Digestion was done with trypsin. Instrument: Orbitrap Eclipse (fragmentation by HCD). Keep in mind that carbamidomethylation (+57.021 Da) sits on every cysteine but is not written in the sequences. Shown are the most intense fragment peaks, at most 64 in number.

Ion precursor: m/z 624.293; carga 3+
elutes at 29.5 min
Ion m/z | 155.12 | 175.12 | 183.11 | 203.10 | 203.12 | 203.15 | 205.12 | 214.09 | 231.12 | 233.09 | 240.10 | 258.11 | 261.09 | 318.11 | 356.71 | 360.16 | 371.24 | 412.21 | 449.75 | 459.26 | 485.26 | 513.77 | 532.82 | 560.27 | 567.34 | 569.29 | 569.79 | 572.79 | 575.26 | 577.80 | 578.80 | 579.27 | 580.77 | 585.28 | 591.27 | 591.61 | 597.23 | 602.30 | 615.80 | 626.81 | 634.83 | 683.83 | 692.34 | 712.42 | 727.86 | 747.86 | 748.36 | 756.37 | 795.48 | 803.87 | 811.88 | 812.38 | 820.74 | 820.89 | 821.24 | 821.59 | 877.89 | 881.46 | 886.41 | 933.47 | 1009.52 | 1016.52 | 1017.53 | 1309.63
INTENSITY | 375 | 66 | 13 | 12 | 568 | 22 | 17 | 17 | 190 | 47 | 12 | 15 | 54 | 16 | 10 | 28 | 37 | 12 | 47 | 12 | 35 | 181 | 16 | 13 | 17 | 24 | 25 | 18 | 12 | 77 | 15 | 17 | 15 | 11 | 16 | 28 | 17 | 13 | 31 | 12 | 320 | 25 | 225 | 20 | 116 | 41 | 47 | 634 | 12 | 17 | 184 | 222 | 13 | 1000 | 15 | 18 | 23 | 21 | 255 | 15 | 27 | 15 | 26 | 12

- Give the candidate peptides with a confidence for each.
  VMEGADNQGAGEQGRPVR 99%

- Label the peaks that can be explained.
  175.12: y1
203.12: a2
231.12: b2
240.10: int EQ-H2O
258.11: int EQ
261.09: int ME
318.11: int MEG
356.71: y6++
360.16: b3
371.24: y3
449.75: y8++
485.26: y9++
513.77: y10++
567.34: y5-NH3
569.29: y11-NH3++
577.80: y11++
591.27: y17+++
591.61: y17+++ 13C
634.83: y12++
683.83: y13-NH3++
692.34: y13++
712.42: y6
727.86: y14++
747.86: y15-NH3++
748.36: y15-NH3++ 13C
756.37: y15++
811.88: y16-H2O++
812.38: y16-NH3++
820.89: y16++
877.89: y17-NH3++
881.46: y8-NH3
886.41: y17++
1009.52: y10-NH3